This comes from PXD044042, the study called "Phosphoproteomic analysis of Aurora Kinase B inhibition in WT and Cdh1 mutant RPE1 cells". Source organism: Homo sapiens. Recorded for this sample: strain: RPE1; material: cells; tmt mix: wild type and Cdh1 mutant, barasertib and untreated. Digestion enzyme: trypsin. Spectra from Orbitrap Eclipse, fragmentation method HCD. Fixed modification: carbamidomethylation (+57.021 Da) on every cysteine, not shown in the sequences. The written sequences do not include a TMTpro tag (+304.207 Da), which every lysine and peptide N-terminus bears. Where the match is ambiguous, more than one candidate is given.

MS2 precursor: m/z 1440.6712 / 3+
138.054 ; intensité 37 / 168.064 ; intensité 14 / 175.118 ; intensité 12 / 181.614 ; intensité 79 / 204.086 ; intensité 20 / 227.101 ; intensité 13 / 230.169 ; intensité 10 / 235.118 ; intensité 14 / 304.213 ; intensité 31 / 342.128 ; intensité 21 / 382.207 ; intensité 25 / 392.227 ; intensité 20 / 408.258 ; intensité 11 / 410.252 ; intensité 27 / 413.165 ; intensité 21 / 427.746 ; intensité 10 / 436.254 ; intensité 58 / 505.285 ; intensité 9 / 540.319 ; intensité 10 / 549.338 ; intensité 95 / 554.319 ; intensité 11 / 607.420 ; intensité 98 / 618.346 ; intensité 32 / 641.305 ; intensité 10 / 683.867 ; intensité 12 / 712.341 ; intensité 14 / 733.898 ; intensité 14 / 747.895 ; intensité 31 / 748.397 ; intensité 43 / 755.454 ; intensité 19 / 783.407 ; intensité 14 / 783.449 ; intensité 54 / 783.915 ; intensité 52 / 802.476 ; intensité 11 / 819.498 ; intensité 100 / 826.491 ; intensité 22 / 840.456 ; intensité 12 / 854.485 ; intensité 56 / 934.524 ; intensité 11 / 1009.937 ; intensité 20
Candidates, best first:
  MLPHAPGVQMQAIPEDAIPEES(+79.97)GDEDEDDPDKR | fairly confident, 90%
Modified residues: phosphorylation on S22 | Chemical formula: C167[13C]14H286N43[15N]4O68PS2 | Theoretical neutral mass: 4318.9896 Da | Intensity explained: 77% | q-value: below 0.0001 | Protein: Histone deacetylase 1 (HDAC1, Q13547) | Position in protein: 372-404 | Measured neutral mass: 4318.992 Da | Residues the ladder does not order: P3-H4, P6-V8, I13-D28, P30-D31
Annotated peaks:
175.118,y1
227.101,int. PE
235.118,int. PH
304.213,y2++
342.128,int. PED
382.207,int. PGVQ
392.227,b4++
408.258,a1
410.252,y4++
413.165,int. PEDA
427.746,b5++
436.254,b1
549.338,b2
554.319,b8++
607.420,y2
618.346,b9++
641.305,int. PGVQMQ
683.867,b10++
747.895,b11++
748.397,b11++ M+1
755.454,a4
783.407,b12++
783.449,b4
802.476,y4-NH3
819.498,y4
826.491,a5
854.485,b5
934.524,y5
1009.937,y15-H3PO4++